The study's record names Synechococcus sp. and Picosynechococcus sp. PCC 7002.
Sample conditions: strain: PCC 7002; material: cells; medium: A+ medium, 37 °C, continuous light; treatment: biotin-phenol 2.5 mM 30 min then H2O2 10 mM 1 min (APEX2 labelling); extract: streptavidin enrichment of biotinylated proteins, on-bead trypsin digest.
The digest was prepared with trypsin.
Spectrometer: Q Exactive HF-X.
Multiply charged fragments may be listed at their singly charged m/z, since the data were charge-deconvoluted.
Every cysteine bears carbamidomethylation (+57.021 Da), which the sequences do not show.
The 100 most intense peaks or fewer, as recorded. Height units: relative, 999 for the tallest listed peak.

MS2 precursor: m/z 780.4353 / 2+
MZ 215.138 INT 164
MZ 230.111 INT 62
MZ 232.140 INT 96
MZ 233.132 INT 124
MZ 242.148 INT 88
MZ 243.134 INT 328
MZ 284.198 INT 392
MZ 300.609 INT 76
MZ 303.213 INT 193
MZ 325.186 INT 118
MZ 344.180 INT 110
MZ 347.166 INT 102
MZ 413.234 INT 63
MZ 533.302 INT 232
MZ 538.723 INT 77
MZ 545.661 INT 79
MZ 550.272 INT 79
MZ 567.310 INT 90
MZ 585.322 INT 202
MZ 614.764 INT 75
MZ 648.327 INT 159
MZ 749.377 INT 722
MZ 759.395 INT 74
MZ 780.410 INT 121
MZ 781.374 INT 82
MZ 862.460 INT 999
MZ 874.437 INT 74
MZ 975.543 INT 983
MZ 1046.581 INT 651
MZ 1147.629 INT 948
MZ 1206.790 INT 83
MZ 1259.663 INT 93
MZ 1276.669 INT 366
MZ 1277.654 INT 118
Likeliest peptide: GILETALLTDTEKR
Match probability: 99%
Could also be: none found
Molecular formula: C67H118N18O24 | Theoretical neutral mass: 1558.8566 Da | Precursor mass error: -0.4 ppm | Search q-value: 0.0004 | From protein: Deoxyribose-phosphate aldolase (deoC, B1XI10) | Precursor neutral mass: 1558.856 Da | Stretches of unproven order: G1-L3, T11-E12, K13-R14
Fragment annotation:
- 215.14: LT internal
- 243.13: LE internal
- 284.20: b3
- 303.21: y2
- 344.18: LET internal
- 413.23: b4
- 533.30: y4
- 567.31: b6-H2O
- 585.32: b6
- 648.33: y5
- 749.38: y6
- 862.46: y7
- 975.54: y8
- 1046.58: y9
- 1147.63: y10
- 1276.67: y11